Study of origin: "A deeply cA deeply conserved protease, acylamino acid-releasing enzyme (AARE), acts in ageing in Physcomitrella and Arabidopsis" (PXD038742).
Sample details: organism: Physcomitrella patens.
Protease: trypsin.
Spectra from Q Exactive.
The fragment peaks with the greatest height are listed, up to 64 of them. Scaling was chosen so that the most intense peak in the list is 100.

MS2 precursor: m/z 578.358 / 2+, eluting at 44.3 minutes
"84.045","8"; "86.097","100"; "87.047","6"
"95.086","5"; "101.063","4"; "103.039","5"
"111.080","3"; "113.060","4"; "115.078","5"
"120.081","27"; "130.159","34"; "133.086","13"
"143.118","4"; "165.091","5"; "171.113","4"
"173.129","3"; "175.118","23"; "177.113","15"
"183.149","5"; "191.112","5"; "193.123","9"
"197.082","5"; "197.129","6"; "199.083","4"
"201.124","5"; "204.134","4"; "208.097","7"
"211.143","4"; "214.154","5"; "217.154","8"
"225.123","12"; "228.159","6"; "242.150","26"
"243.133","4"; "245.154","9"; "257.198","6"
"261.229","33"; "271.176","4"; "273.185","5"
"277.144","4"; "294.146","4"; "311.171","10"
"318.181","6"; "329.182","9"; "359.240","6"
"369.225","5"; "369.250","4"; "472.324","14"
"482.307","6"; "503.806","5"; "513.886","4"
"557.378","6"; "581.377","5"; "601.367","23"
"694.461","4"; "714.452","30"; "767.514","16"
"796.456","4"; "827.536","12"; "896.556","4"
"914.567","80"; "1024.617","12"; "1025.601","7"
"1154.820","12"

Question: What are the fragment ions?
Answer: E-H2O immonium (84.05); L/I immonium (86.10); int. SL-CO (173.13); y1 (175.12); int. SL (201.12); a2 (214.15); b2-NH3 (225.12); b2 (242.15); int. LE (243.13); y2-NH3 (271.18); b3-H2O (311.17); b3 (329.18); y3 (359.24); y4 (472.32); y5 (601.37); y6 (714.45); y7 (827.54); y8-H2O (896.56); y8 (914.57); y9-H2O (1024.62); y9-NH3 (1025.60)

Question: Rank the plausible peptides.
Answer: LQSLLELALR (prob. 0.99)
Looks chimeric with: EGSLKPLAIELVLPPR (3+), giving y3 (369.23); y4 (482.31); y5 (581.38); y6 (694.46); b8 (796.46)